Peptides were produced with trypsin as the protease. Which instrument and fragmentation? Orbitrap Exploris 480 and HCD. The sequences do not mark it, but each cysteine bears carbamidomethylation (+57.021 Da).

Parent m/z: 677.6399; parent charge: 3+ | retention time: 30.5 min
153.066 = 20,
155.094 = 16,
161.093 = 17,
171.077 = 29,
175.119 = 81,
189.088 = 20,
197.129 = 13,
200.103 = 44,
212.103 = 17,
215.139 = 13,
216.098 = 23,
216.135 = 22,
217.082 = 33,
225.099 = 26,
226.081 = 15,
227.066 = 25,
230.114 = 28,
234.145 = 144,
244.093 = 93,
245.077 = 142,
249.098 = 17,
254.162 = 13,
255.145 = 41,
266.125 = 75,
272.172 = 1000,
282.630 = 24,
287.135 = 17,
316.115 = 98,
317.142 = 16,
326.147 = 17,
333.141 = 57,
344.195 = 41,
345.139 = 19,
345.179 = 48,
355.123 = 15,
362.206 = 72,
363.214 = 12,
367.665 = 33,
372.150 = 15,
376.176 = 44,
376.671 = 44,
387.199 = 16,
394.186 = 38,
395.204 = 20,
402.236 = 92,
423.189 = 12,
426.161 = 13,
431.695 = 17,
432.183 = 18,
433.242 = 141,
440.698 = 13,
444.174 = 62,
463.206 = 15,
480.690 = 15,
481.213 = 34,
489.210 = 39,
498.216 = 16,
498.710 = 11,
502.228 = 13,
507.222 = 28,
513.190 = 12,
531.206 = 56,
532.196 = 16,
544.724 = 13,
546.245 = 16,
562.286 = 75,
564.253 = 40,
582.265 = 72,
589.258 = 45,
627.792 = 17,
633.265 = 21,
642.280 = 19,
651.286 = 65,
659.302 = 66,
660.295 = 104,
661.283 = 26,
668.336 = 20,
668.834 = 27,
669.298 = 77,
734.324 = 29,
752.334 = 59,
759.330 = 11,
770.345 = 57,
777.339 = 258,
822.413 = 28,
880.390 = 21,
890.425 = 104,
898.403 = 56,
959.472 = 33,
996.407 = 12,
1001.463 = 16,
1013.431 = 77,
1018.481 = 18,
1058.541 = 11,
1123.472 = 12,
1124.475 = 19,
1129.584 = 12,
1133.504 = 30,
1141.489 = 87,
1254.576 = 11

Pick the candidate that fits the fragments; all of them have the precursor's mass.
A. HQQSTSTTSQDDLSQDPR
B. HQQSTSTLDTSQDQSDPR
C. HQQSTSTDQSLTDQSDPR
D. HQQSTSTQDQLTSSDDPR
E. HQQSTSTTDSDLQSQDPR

HQQSTSTQDQLTSSDDPR, candidate D.

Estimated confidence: very strong
Fragment assignments:
- 175.119: y(1)
- 272.172: y(2)
- 387.199: y(3)
- 502.228: y(4)
- 589.258: y(5)
- 777.339: y(7)
- 890.425: y(8)
- 1018.481: y(9)
- 1133.504: y(10)
- 266.125: b(2)
- 394.186: b(3)
- 481.213: b(4)
- 582.265: b(5)
- 669.298: b(6)
- 770.345: b(7)
- 898.403: b(8)
- 1013.431: b(9)
- 507.222: b(9)++
- 1141.489: b(10)
- 1254.576: b(11)
- 627.792: b(11)++
- 254.162: y(2)-H2O
- 255.145: y(2)-NH3
- 759.330: y(7)-H2O
- 1001.463: y(9)-NH3
- 249.098: b(2)-NH3
- 376.176: b(3)-H2O
- 463.206: b(4)-H2O
- 564.253: b(5)-H2O
- 282.630: b(5)-H2O++
- 651.286: b(6)-H2O
- 326.147: b(6)-H2O++
- 752.334: b(7)-H2O
- 376.671: b(7)-H2O++
- 880.390: b(8)-H2O
- 440.698: b(8)-H2O++
- 996.407: b(9)-NH3
- 498.216: b(9)-H2O++
- 498.710: b(9)-NH3++
- 1123.472: b(10)-H2O
- 161.093: ST-CO internal
- 171.077: ST-H2O internal
- 189.088: ST internal
- 197.129: LT-H2O internal
- 212.103: TQ-H2O internal
- 215.139: LT internal
- 216.098: QS internal
- 230.114: TQ internal
- 244.093: QD internal
- 345.139: TQD internal
- 372.150: QDQ internal